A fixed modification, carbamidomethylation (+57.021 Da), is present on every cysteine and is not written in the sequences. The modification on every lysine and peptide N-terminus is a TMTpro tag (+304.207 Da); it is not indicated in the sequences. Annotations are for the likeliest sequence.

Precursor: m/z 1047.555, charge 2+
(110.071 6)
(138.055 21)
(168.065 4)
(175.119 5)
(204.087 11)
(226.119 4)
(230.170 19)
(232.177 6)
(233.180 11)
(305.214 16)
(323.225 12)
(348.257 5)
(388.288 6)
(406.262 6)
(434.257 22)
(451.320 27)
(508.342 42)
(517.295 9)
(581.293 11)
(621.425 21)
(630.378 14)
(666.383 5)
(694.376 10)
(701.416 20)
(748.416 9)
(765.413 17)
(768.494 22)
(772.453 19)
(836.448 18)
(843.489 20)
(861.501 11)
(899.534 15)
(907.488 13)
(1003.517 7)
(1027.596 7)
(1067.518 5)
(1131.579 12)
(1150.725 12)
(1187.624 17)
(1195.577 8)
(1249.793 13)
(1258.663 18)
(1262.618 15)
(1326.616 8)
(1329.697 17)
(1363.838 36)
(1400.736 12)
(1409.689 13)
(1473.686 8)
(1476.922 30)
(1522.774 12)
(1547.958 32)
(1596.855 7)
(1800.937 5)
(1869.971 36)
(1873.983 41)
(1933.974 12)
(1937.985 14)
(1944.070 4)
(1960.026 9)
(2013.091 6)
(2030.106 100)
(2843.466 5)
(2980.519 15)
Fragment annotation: 451.320 y1, 508.342 y2, 621.425 y3, 768.494 y4, 899.534 y5, 1027.596 y6, 1187.624 y7, 1258.663 y8, 1329.697 y9, 1400.736 y10, 434.257 b1, 581.293 b2, 694.376 b3, 765.413 b4, 836.448 b5, 907.488 b6, 1067.518 b7, 1195.577 b8, 1326.616 b9, 1473.686 b10, 1596.855 y12-CH4SO, 517.295 b2-CH4SO, 630.378 b3-CH4SO, 701.416 b4-CH4SO, 772.453 b5-CH4SO, 843.489 b6-CH4SO, 1003.517 b7-CH4SO, 1131.579 b8-CH4SO, 1262.618 b9-CH4SO, 1409.689 b10-CH4SO, 1522.774 b11-CH4SO, 406.262 a1, 666.383 a3, 305.214 intact tag
Candidates, best first:
1) EM(+15.99)LAAACQMFLGK	0.99
Modifications: oxidation on M2 | Bonds covered: 12 of 12 | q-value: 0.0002

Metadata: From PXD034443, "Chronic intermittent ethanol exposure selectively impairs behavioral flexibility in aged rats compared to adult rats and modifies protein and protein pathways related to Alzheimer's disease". This one is from Rattus norvegicus. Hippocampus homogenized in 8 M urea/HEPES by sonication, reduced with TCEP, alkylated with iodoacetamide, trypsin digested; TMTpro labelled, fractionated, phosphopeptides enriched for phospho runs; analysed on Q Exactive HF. Sample conditions: material: hippocampus; time: aged (70 weeks old at start); tmt mix: ethanol gavage and water gavage rats; fraction: 14. Proteolysis: trypsin. Mass spectrometer used: Q Exactive HF.